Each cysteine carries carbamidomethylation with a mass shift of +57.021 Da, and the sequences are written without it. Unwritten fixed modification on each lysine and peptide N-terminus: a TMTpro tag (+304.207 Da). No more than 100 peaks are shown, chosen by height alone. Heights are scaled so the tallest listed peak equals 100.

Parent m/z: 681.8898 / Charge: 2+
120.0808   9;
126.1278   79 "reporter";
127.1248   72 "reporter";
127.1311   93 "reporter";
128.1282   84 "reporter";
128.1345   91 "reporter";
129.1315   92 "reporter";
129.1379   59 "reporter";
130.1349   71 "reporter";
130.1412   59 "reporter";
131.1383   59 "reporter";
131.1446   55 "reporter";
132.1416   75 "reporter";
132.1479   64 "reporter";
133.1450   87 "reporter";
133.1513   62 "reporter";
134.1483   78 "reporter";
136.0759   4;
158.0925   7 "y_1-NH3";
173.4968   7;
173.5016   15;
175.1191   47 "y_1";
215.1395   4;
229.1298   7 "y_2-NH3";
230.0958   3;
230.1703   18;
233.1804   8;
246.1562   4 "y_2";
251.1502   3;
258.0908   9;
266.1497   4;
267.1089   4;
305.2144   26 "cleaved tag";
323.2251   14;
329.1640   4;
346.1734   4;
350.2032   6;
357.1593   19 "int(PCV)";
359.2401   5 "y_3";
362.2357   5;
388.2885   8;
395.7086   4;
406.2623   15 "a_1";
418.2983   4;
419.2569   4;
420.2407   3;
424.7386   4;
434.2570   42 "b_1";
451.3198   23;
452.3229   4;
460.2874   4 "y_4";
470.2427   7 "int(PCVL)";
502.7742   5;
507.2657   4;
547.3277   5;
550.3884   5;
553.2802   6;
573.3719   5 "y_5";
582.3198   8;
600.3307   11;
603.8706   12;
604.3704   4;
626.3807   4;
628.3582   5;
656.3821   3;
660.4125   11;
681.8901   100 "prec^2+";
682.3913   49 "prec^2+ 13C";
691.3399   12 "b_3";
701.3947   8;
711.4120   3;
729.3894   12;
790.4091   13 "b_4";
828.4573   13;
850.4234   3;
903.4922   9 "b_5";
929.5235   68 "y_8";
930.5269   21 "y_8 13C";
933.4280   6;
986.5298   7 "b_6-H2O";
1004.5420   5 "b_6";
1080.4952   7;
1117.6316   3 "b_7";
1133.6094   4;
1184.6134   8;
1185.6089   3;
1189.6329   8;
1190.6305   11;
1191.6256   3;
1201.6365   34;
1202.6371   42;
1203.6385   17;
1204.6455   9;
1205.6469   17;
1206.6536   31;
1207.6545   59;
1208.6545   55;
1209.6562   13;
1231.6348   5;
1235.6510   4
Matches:
  EPCVLTLAR (99%)
Molecular formula: C53[13C]7H104N14[15N]2O17S | Theoretical neutral mass: 1361.7662 Da | Share of listed intensity explained: 72% | Protein: Inositol polyphosphate 5-phosphatase OCRL (Ocrl, D3ZGS3) | Location: 29-37 | Precursor neutral mass: 1361.765 Da

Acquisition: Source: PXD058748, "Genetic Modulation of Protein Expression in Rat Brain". The sample under study is from Rattus norvegicus. Sample details: material: whole brain. Proteins were cut into peptides with trypsin. Fragment spectra were generated by HCD and measured on Orbitrap Fusion.